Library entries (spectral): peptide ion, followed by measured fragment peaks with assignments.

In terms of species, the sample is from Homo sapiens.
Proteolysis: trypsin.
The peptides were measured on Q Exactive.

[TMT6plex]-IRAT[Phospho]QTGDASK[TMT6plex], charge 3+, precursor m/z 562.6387
110.071 11
112.050 6
112.086 10 imm R-NH3
115.086 7
136.061 7
159.076 6 internal TG
167.081 6
173.149 10
175.118 12
176.159 6
179.641 7
230.169 100 whole tag
248.180 11
250.180 31 b2^2
271.701 14
294.704 6
309.188 8
313.220 6
322.225 10
327.217 90 b4-H3PO4^2
343.193 7
343.253 10 b1
360.280 6
368.176 9
376.274 39 y1
377.249 11
378.744 7
391.247 13 b5-H3PO4^2
427.772 8
429.264 7
457.332 6
463.306 49 y2
473.326 17
482.327 15 b2-NH3
491.802 8
505.275 9
513.328 9
513.787 16
523.973 6
524.305 7
527.794 33 b8-H3PO4^2
529.977 51 parent-H3PO4^3
534.343 51 y3
535.980 31
536.799 12
553.363 12 b3-NH3
558.307 6
573.320 6
636.399 19
649.370 14 y4
653.426 9 b4-H3PO4
659.427 9
706.391 27 y5
708.395 11
715.398 7
715.896 13
716.905 16
717.402 28
725.907 7
764.460 7
807.438 14 y6
918.476 6 y7-NH3
1054.584 10 b8-H3PO4
1279.677 8
Estimated probability: 99%

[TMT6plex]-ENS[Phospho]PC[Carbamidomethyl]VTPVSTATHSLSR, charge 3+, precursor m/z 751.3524
110.071 40 imm H
115.087 13
133.043 11 imm C(cam)
136.061 6
136.075 7
139.086 7
152.056 6
167.081 11
169.133 41 internal PV-CO
171.112 7 internal TP-CO
173.150 10
175.119 17 y1
197.128 18 internal PV
199.107 6 internal TP
201.123 8 internal VT
225.098 9 internal HS
230.170 60 whole tag
248.180 12
258.090 6 internal PC[Carbamidomethyl]
262.151 6 y2
266.150 6 internal PVS-H2O
284.160 6 internal PVS
297.165 7
297.657 14
306.171 94
320.168 20
328.681 57
331.218 10 a1
344.213 6
354.679 22
359.212 16 b1
376.275 23
377.209 6
377.709 6
386.186 9
445.261 7 a2
462.267 12 y4
473.255 32 b2
473.329 6
500.242 6
524.266 7
542.277 100 b3-H3PO4
560.286 10
599.325 14 y5
600.367 6
639.328 16 b4-H3PO4
700.375 16 y6
708.350 17
771.422 11
799.359 17 b5-H3PO4
806.326 28
870.433 12
872.456 15 y8
897.336 12 b5
959.489 48 y9
981.464 10
999.470 9 b7-H3PO4
1058.556 15 y10
1079.440 9 b7-H2O
1137.598 8 y11-H2O
1155.611 57 y11
1212.631 6
1256.660 6 y12
1257.664 7 y12 13C
Estimated probability: 90%